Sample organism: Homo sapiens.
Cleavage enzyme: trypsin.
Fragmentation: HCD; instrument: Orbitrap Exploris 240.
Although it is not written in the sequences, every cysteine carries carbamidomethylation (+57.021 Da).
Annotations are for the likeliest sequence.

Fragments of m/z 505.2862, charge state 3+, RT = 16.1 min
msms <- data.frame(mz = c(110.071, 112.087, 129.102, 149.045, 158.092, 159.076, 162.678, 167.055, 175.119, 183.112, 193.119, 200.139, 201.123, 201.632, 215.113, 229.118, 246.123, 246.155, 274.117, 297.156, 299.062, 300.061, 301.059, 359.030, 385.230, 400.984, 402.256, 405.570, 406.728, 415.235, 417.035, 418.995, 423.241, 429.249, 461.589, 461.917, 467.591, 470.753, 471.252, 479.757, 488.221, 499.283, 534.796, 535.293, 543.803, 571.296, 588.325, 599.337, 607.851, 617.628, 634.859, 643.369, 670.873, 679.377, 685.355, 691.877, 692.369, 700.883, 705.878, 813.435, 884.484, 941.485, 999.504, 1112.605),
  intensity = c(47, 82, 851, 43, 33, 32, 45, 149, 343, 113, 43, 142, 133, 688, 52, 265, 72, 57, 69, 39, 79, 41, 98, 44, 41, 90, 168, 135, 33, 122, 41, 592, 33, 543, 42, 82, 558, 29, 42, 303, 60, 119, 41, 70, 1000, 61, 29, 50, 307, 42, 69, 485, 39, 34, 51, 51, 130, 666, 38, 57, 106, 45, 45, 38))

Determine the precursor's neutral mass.
1512.837 Da, the result of (m/z minus 1.00728) times 3.

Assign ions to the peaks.
mz,ion
175.119,y1+
402.256,y3+
201.632,y3++
588.325,y5+
415.235,y7++
479.757,y8++
543.803,y9++
607.851,y10++
405.570,y10+++
643.369,y11++
429.249,y11+++
700.883,y12++
467.591,y12+++
229.118,b2+
499.283,b9++
158.092,y1-NH3+
385.230,y3-NH3+
193.119,y3-NH3++
571.296,y5-NH3+
941.485,y8-NH3+
470.753,y8-H2O++
534.796,y9-H2O++
535.293,y9-NH3++
599.337,y10-NH3++
634.859,y11-NH3++
691.877,y12-H2O++
692.369,y12-NH3++
201.123,a2+
200.139,internal-AK
112.087,immonium R-NH3

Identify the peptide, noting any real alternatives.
{"IDAKKEQLADARR": 0.99}